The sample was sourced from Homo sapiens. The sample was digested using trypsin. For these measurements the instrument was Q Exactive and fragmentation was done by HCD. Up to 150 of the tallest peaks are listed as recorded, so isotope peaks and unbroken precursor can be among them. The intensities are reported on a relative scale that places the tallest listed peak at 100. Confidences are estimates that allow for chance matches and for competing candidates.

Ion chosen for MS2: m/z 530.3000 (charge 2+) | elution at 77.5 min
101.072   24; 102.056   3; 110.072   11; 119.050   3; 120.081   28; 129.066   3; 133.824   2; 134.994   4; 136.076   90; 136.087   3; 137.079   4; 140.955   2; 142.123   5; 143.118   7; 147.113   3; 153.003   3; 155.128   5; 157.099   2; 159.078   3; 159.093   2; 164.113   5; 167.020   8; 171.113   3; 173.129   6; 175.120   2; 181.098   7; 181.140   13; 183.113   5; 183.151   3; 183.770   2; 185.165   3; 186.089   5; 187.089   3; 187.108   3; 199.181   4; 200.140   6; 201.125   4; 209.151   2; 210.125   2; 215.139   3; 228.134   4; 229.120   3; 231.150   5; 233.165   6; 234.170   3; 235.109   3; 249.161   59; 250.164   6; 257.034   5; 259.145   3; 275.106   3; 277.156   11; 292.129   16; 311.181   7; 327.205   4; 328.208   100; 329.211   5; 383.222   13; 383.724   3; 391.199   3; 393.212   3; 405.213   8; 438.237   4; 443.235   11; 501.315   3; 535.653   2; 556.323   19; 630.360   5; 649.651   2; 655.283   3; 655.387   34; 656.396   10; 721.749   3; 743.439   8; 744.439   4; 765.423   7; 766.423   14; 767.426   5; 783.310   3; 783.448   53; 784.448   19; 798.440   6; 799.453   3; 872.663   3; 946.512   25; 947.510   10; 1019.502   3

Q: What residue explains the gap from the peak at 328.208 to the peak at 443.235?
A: The spacing of 115.027 matches aspartate (D), whose residue mass is 115.027.

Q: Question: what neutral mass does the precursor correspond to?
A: 1058.585 Da, obtained as 2 × (m/z − 1.00728).

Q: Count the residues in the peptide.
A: Peptide length = 8 residues.

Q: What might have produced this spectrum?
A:
1. IYQVLDFR[+6.0201] (confidence 99%)

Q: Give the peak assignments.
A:
immonium Q: 101.072
immonium F: 120.081
immonium Y: 136.076
immonium Y 13C: 137.079
y1-NH3: 164.113
y1: 181.140
int(QV-CO): 200.140
int(LD-CO): 201.125
int(QV): 228.134
int(LD): 229.120
a2: 249.161
a2 13C: 250.164
b2-H2O: 259.145
b2: 277.156
int(YQ): 292.129
y2-NH3: 311.181
y2: 328.208
y2 13C: 329.211
y6-H2O(2+): 383.222
y6-H2O(2+) 13C: 383.724
int(YQV): 391.199
b3: 405.213
y3: 443.235
y4: 556.323
y5: 655.387
y5 13C: 656.396
y6-NH3: 766.423
y6-NH3 13C: 767.426
y6: 783.448
y6 13C: 784.448
y7: 946.512
y7 13C: 947.510

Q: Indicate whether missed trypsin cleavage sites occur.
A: Missed cleavages: none.

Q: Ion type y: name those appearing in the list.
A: y1, y2, y3, y4, y5, y6 and y7.

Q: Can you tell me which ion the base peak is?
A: The signal at m/z 328.208 is annotated y2: the last 2 residues (FR), charge 1+.